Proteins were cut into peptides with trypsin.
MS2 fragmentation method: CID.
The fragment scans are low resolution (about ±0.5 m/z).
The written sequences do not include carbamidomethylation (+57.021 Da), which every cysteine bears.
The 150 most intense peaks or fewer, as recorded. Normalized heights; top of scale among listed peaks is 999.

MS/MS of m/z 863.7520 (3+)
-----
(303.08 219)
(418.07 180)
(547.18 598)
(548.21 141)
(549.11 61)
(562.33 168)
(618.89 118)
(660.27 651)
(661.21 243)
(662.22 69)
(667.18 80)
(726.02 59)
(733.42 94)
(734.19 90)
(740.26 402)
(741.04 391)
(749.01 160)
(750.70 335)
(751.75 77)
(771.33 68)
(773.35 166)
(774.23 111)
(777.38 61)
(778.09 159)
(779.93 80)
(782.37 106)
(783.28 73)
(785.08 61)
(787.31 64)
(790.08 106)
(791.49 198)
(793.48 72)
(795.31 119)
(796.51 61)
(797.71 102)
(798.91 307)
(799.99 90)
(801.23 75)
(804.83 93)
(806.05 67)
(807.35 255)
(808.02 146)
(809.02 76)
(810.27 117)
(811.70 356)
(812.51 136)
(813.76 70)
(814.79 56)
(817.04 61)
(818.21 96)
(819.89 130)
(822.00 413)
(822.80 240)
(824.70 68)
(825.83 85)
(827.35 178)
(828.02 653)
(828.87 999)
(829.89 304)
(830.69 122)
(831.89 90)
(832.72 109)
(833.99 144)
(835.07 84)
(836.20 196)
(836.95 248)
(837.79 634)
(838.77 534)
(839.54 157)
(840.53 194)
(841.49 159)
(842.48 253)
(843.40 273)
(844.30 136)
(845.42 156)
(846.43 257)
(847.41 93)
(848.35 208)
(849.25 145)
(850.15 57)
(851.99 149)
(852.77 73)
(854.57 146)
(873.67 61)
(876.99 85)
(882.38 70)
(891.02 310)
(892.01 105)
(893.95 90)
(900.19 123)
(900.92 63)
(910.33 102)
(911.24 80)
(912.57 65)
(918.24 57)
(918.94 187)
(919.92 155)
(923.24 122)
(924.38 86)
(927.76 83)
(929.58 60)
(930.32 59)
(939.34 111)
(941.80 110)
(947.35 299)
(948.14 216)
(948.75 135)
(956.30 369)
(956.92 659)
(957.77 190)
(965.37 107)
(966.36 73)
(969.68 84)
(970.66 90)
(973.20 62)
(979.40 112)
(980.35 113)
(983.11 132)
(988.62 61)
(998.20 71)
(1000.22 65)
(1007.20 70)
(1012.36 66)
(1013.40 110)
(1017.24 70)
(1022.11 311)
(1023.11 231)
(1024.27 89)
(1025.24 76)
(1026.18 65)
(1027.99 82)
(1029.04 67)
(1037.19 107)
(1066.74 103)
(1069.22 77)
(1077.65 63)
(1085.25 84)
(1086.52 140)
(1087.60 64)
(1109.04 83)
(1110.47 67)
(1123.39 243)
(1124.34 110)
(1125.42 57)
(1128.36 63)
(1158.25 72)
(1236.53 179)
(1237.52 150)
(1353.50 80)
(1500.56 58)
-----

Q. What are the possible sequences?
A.
1) (pyro)-QAQVKENENVINEYSSILEDQR - high, 99%

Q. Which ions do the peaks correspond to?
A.
mz,ion
303.08,y2
418.07,y3
547.18,y4
660.27,y5
773.35,y6
947.35,y8
1110.47,y9
1353.50,y11
840.53,y14++
667.18,b6
910.33,b8
1123.39,b10
562.33,b10++
1236.53,b11
618.89,b11++
740.26,b13++
822.00,b14++
965.37,b17++
1022.11,b18++
1086.52,b19++
548.21,y4 iso1
661.21,y5 iso1
1124.34,b10 iso1
1237.52,b11 iso1